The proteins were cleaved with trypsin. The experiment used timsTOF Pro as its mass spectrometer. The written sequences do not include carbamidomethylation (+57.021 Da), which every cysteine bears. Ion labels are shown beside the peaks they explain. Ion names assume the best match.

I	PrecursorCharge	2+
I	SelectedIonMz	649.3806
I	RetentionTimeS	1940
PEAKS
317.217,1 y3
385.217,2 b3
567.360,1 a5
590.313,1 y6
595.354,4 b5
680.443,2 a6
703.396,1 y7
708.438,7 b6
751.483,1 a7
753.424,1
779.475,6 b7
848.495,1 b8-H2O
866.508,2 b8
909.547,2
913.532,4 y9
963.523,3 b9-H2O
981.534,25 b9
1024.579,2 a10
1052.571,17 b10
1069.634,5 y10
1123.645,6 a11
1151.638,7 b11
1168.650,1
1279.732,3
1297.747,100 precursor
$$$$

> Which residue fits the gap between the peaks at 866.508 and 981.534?
The peaks are 115.026 apart, matching aspartate (D) with residue mass 115.027.

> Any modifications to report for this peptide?
Nope.

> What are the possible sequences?
LDRPIIASDAVK [99%]

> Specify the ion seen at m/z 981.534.
m/z 981.534 is identified as b9, representing the first 9 residues (LDRPIIASD), charge 1+.

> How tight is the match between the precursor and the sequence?
Calc. m/z 649.3774, error +5.0 ppm.

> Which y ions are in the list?
y3, y6, y7, y9 and y10.

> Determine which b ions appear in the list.
b3, b5, b6, b7, b8, b9, b10 and b11.